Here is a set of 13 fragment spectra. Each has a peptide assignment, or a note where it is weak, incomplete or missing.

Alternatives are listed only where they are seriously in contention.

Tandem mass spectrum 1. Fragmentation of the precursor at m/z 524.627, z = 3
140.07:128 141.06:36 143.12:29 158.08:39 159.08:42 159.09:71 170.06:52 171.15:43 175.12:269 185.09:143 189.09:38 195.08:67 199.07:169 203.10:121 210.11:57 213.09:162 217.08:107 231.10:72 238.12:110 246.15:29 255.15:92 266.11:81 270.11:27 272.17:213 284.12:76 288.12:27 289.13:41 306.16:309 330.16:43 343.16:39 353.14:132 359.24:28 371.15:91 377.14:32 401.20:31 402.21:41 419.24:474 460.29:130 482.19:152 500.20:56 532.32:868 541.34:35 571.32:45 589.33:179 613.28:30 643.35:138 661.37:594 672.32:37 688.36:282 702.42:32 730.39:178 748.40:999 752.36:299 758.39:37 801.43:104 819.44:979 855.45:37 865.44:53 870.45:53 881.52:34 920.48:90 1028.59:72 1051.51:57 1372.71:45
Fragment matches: 175.12 = y(1); 246.15 = y(2); 359.24 = y(3); 460.29 = y(4); 589.33 = y(5); 702.42 = y(6); 870.45 = b(8); 571.32 = y(5)-H2O; 171.15 = a(2)
ID: VVKLEN(deam)GEIETIAR, likely, 80%

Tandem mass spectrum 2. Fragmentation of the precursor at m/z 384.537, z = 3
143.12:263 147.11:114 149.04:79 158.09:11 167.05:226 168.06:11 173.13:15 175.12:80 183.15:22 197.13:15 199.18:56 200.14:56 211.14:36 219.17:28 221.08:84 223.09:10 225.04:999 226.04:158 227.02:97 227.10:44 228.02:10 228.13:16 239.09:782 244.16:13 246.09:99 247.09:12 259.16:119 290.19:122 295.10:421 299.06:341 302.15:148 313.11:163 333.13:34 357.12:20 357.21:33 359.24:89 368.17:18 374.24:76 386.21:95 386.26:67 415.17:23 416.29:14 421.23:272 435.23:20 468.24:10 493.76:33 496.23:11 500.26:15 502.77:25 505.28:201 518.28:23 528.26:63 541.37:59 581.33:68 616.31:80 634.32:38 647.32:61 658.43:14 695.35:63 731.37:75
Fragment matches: -
ID: unassigned

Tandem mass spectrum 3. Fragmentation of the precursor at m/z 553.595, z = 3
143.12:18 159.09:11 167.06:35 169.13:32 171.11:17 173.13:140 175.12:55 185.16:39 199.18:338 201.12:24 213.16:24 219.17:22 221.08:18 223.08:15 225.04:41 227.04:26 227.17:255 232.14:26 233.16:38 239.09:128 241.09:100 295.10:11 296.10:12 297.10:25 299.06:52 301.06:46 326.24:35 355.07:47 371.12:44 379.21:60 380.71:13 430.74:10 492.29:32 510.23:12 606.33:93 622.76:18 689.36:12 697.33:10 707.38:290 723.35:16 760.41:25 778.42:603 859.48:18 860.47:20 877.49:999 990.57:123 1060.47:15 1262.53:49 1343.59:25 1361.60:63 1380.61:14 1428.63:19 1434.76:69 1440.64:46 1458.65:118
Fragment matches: 175.12 = y(1); 1262.53 = y(11); 1361.60 = y(12); 1458.65 = y(13); 201.12 = b(2); 622.76 = y(11)-H2O²⁺; 1343.59 = y(12)-H2O; 1440.64 = y(13)-H2O; 173.13 = a(2)
ID: SLPVSDSVLSGFEQR with a calcium ion in place of two protons (+37.947 Da) (unlocalised), toss-up, 40%

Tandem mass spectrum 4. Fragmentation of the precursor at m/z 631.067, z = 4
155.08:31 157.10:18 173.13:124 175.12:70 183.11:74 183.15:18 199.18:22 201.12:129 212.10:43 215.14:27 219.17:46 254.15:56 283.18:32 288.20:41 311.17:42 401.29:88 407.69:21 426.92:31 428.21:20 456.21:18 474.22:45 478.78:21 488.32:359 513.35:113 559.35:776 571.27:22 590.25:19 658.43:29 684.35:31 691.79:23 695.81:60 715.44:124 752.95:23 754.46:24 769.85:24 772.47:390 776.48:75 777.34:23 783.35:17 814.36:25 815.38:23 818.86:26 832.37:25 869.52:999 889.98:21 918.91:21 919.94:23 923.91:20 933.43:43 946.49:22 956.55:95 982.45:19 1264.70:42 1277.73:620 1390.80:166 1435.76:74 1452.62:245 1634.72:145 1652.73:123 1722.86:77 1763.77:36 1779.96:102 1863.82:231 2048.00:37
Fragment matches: 175.12 = y(1); 288.20 = y(2); 401.29 = y(3); 488.32 = y(4); 559.35 = y(5); 658.43 = y(6); 715.44 = y(7); 772.47 = y(8); 869.52 = y(9); 956.55 = y(10); 478.78 = y(10)²⁺; 1722.86 = y(18); 2048.00 = y(21); 201.12 = b(2); 474.22 = b(5); 571.27 = b(6); 1452.62 = b(15); 1652.73 = b(17); 1863.82 = b(20); 754.46 = y(8)-H2O; 183.11 = b(2)-H2O; 254.15 = b(3)-H2O; 456.21 = b(5)-H2O; 1634.72 = b(17)-H2O; 173.13 = a(2); 155.08 = internal-PG; 157.10 = internal-GV; 212.10 = internal-PGG; 215.14 = internal-TL; 311.17 = internal-PGGV
ID: VTASDPLDTLGSEGALSPGGVASLLR + a calcium ion in place of two protons (+37.947 Da) (site open), very likely, 90%

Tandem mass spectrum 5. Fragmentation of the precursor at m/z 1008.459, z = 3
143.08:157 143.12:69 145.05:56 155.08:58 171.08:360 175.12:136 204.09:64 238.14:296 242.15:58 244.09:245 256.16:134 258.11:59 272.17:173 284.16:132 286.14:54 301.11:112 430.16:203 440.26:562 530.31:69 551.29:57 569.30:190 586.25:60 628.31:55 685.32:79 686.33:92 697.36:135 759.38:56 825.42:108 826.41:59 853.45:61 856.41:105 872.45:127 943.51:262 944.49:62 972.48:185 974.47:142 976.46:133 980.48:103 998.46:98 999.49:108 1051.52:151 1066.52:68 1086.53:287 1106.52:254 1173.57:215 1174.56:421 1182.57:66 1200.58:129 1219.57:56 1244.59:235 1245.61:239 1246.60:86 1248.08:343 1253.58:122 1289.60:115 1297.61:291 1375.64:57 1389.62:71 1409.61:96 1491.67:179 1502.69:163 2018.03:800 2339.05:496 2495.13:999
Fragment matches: 175.12 = y(1); 272.17 = y(2); 440.26 = y(4); 569.30 = y(5); 697.36 = y(6); 825.42 = y(7); 972.48 = y(8); 1086.53 = y(9); 1173.57 = y(10); 1244.59 = y(11); 976.46 = y(18)²⁺; 2339.05 = y(21); 1219.57 = y(22)²⁺; 2495.13 = y(23); 1248.08 = y(23)²⁺; 1297.61 = y(24)²⁺; 244.09 = b(2); 301.11 = b(3); 430.16 = b(4); 586.25 = b(6); 685.32 = b(7); 551.29 = y(5)-H2O; 242.15 = internal-ALG; 256.16 = internal-VGV; 258.11 = internal-QE
ID: DQGEVGVEEEPFALGAEASNFQQEPAPR, carrying a sodium ion in place of a proton (+21.982 Da) at an undetermined site, very likely, 90%
From protein: Synaptopodin (SYNPO, Q8N3V7)

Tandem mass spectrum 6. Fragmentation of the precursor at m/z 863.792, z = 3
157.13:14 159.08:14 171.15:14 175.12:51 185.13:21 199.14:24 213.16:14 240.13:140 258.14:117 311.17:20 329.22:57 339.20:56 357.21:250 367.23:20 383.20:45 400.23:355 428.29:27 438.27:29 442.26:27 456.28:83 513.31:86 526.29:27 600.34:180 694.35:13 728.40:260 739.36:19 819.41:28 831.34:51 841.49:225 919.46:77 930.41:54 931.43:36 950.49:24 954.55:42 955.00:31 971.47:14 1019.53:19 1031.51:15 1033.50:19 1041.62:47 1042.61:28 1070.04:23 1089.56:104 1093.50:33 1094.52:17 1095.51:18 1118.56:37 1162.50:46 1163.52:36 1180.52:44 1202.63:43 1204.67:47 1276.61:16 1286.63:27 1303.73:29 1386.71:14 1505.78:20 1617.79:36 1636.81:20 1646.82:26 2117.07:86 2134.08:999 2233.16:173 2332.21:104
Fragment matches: 175.12 = y(1); 400.23 = y(3); 513.31 = y(4); 600.34 = y(5); 728.40 = y(6); 841.49 = y(7); 1204.67 = y(10); 1303.73 = y(11); 1505.78 = y(13); 2134.08 = y(18); 2233.16 = y(19); 2332.21 = y(20); 159.08 = b(2); 258.14 = b(3); 357.21 = b(4); 456.28 = b(5); 1286.63 = b(12); 383.20 = y(3)-NH3; 2117.07 = y(18)-NH3; 240.13 = b(3)-H2O; 339.20 = b(4)-H2O; 438.27 = b(5)-H2O; 1617.79 = b(15)-H2O; 329.22 = a(4); 428.29 = a(5); 171.15 = internal-VV-CO; 199.14 = internal-VV
ID: ASVVVPEEK(me)MSDVYSILQSIPQR, toss-up, 60%; else ASVVVPE(me)EKMSDVYSILQSIPQR, long shot, 15%; else ASVVVPEE(me)KMSDVYSILQSIPQR, long shot, 15%
From protein: Exostosin-2 (EXT2, Q93063)

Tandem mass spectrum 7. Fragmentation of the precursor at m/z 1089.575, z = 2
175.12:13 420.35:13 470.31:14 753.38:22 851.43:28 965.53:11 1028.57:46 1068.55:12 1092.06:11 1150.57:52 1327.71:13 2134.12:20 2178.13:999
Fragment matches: 175.12 = y(1); 470.31 = y(4); 1028.57 = y(8); 1327.71 = y(11); 851.43 = b(7); 1150.57 = b(10); 2178.13 = precursor
ID: TLWTVLDAIDQMWLPVVR and a sodium ion in place of a proton (+21.982 Da), position not fixed by the fragments, toss-up, 40%

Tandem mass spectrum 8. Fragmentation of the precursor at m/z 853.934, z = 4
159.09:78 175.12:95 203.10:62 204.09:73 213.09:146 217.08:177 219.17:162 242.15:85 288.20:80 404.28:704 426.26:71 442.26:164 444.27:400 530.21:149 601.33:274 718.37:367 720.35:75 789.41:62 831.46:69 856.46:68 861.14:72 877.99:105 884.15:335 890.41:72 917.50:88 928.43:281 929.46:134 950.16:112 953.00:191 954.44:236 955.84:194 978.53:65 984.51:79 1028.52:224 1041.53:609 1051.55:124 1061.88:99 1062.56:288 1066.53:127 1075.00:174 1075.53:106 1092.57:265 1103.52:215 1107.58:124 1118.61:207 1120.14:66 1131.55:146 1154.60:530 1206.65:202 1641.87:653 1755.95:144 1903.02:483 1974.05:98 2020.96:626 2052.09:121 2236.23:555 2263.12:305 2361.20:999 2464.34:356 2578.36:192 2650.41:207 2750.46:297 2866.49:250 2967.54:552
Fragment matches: -
ID: unknown

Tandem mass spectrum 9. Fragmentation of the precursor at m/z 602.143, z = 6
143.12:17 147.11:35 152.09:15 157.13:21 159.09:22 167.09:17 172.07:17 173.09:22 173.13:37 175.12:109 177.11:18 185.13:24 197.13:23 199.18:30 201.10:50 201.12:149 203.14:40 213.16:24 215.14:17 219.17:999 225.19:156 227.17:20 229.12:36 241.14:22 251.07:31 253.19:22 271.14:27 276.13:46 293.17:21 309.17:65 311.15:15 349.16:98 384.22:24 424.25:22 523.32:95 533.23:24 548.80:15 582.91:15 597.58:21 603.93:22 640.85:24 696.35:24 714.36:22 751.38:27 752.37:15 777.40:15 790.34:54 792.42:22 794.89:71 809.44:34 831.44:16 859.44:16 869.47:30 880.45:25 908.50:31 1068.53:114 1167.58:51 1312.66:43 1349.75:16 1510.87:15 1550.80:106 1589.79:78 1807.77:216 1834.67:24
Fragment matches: 175.12 = y(1); 869.47 = y(7); 548.80 = y(9)²⁺; 1312.66 = y(11); 794.89 = y(13)²⁺; 1167.58 = y(20)²⁺; 276.13 = b(2)
ID: FQSAAIGALQEASEAYLVGLFEDTNLC(cam)AIHAK(me)R, long shot, 35%

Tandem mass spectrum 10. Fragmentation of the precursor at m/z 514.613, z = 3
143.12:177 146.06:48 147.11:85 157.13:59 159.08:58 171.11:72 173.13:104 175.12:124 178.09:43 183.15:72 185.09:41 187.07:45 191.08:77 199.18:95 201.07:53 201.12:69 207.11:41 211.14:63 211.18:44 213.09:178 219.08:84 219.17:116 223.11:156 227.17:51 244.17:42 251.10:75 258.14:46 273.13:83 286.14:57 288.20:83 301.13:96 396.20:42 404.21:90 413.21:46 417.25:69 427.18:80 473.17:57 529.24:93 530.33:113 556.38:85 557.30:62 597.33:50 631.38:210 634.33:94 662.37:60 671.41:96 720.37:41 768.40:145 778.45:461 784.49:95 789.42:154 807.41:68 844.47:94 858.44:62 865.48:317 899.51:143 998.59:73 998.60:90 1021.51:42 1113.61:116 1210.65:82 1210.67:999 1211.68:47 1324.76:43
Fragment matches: 147.11 = y(1); 244.17 = y(2); 556.38 = y(5); 671.41 = y(6); 784.49 = y(7); 899.51 = y(8); 998.59 = y(9); 1113.61 = y(10); 557.30 = y(10)²⁺; 1210.67 = y(11); 662.37 = y(12)²⁺; 219.08 = b(2); 201.07 = b(2)-H2O; 191.08 = a(2); 427.18 = internal-PDVD
ID: MSLPDVDLDLK(me)GPK, very likely, 85%
Modified residues: methylation on K11
Calculated monoisotopic mass: 1540.8171 Da
From protein: Neuroblast differentiation-associated protein AHNAK (AHNAK, Q09666)

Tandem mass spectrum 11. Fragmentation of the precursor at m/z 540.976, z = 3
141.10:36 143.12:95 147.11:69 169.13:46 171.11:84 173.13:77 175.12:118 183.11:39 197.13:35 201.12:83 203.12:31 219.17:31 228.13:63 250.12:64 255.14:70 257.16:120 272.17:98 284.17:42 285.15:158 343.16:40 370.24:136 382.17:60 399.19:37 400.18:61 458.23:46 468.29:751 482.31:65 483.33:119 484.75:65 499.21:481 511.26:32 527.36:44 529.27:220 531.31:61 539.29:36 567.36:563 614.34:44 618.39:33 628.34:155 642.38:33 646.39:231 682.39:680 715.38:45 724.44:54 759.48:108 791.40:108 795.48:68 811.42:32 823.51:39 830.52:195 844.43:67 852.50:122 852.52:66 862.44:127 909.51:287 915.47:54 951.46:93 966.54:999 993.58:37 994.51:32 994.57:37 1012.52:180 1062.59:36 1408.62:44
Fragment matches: 147.11 = y(1); 284.17 = y(2); 458.23 = y(4); 529.27 = y(5); 628.34 = y(6); 791.40 = y(7); 862.44 = y(8); 483.33 = b(4); 646.39 = b(5); 759.48 = b(6); 830.52 = b(7); 993.58 = b(8); 511.26 = y(5)-H2O; 844.43 = y(8)-H2O; 169.13 = b(3)-H2O²⁺; 618.39 = a(5); 994.57 = b(8)+i
ID: K(me)VIQYLAYVASSHK, very likely, 90%
Modified residues: methylation on K1
Calculated monoisotopic mass: 1619.9035 Da
From protein: Myosin-9 (MYH9, P35579)

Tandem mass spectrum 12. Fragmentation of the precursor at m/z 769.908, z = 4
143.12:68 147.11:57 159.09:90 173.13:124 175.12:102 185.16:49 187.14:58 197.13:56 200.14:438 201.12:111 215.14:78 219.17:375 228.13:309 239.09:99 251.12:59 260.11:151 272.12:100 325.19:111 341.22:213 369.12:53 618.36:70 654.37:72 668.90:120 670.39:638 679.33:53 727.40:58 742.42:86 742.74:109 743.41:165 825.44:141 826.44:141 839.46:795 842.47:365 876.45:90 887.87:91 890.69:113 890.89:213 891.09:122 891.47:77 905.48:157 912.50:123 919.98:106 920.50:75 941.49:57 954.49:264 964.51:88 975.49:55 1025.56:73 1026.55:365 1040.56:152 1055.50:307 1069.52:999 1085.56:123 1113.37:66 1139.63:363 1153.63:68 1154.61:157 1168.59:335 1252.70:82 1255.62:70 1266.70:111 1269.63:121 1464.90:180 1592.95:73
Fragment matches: -
ID: no peptide assigned

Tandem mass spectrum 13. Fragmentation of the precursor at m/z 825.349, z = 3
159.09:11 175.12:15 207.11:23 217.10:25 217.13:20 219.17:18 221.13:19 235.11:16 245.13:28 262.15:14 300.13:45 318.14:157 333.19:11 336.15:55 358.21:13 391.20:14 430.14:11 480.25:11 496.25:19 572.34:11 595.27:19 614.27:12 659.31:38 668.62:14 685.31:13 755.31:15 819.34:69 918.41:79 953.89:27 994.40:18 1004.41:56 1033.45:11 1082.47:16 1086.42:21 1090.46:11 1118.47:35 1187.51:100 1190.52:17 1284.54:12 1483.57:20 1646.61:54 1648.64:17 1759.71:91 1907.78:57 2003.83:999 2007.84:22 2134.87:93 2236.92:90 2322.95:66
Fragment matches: 175.12 = y(1); 262.15 = y(2); 333.19 = y(3); 480.25 = y(4); 755.31 = y(6); 1082.47 = y(9); 2007.84 = y(16); 1004.41 = y(16)²⁺; 235.11 = b(2); 336.15 = b(3); 245.13 = y(2)-NH3; 217.10 = b(2)-H2O; 318.14 = b(3)-H2O; 207.11 = a(2); 819.34 = precursor-H2O³⁺
ID: FSTMPFM(ox)FC(cam)NINNVC(cam)N(deam)FASR, toss-up, 60%; else FSTMP(ox)FMFC(cam)NINNVC(cam)N(deam)FASR, long shot, 20%

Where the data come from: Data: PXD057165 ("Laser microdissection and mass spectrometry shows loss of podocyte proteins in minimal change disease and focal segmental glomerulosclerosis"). The sample under study is from Homo sapiens. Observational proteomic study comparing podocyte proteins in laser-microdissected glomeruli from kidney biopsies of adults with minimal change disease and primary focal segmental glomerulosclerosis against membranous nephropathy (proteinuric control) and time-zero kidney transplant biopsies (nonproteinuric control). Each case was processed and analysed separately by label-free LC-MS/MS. The protease here was trypsin. The instrument in this experiment was Q Exactive.